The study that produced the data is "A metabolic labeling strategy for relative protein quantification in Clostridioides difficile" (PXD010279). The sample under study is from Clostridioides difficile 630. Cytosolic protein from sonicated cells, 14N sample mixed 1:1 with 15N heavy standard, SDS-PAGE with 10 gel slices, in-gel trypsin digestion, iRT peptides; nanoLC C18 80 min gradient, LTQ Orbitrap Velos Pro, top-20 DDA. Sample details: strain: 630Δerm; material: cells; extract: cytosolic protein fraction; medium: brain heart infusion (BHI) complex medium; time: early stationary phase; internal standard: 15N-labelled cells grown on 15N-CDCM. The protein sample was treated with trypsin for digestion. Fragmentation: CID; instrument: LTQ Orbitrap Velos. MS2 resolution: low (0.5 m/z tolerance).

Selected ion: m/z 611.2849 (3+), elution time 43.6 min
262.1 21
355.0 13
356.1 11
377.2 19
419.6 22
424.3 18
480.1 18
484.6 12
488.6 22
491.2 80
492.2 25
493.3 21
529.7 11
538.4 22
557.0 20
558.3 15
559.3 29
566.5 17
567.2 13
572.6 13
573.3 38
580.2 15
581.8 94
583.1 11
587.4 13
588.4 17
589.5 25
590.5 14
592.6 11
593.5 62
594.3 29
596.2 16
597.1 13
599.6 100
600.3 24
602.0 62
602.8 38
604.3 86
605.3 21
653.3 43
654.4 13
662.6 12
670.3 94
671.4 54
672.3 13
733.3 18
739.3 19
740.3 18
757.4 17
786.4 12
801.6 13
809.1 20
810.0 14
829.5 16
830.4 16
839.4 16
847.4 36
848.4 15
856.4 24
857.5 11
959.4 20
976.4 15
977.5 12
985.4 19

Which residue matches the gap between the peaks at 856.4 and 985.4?
Observed difference: 129.0. Matching residue: glutamate (E). Residue mass: 129.0.

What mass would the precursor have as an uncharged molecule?
The m/z less the proton mass (1.00728), all multiplied by 3, is 1830.833 Da.

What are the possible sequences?
VNNDNISVENELNDSR
Reliability: 99%

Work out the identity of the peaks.
262.1 → y2
377.2 → y3
491.2 → y4
604.3 → y5
733.3 → y6
847.4 → y7
424.3 → y7 2+
976.4 → y8
488.6 → y8 2+
538.4 → y9 2+
581.8 → y10 2+
670.3 → b6
757.4 → b7
856.4 → b8
985.4 → b9
829.5 → b15 2+
830.4 → y7-NH3
739.3 → b7-H2O
492.2 → y4 isotope
605.3 → y5 isotope
848.4 → y7 isotope
857.5 → b8 isotope
977.5 → y8 isotope

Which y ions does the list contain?
y2, y3, y4, y5, y6, y7, y8, y9 and y10.

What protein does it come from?
Trehalose-6-phosphate hydrolase (treA, Q184S7), residues 440 to 455.

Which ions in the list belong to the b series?
b6, b7, b8, b9 and b15.

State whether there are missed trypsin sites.
It has none.